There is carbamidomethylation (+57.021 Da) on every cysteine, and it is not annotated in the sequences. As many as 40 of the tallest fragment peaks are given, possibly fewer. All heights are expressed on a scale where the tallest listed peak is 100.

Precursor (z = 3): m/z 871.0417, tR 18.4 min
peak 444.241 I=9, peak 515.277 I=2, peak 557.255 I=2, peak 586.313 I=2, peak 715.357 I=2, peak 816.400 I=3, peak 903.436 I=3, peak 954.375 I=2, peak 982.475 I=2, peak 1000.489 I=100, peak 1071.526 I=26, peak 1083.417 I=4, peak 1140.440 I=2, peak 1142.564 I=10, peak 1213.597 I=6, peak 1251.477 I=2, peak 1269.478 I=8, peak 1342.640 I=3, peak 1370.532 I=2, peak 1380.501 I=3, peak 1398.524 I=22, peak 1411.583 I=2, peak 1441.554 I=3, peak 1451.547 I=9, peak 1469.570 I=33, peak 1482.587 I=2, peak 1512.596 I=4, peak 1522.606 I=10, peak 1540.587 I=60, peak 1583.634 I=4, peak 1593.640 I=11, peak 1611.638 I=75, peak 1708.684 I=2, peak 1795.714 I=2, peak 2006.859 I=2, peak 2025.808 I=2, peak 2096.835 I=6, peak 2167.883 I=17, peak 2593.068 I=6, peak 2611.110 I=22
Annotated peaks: y4 (444.241) | y5 (515.277) | y6 (586.313) | y7 (715.357) | y8 (816.400) | y9 (903.436) | y10 (1000.489) | y11 (1071.526) | y12 (1142.564) | y13 (1213.597) | y14 (1342.640) | b9 (954.375) | b10 (1083.417) | b11 (1140.440) | b12 (1269.478) | b13 (1398.524) | b14 (1469.570) | b15 (1540.587) | b16 (1611.638) | b17 (1708.684) | b18 (1795.714) | b20 (2025.808) | b21 (2096.835) | b22 (2167.883) | y10-H2O (982.475) | b12-H2O (1251.477) | b13-H2O (1380.501) | b14-H2O (1451.547) | b16-H2O (1593.640) | a13 (1370.532) | a14 (1441.554) | a15 (1512.596) | a16 (1583.634) | precursor (2611.110) | internal PSTEAA (557.255)
Interpretation: EDDHLDASAEGEEAAAPSTEAAPAEK
How sure: very high
Other candidates: none
Chemical formula: C106H163N29O48 | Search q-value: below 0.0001 | Protein match: RRM domain-containing protein (PDIGIT_LOCUS10049, A0A9W4UMH0) | Position in protein: 331-356 | Protein's organism: Periconia digitata | Observed mass: 2610.103 Da

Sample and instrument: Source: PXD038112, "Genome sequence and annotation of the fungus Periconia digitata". The sample was prepared from Periconia digitata. Sample conditions: strain: Y3 (CNCM I-4278); material: mycelium. Proteins were digested with trypsin. These spectra were measured on timsTOF Pro.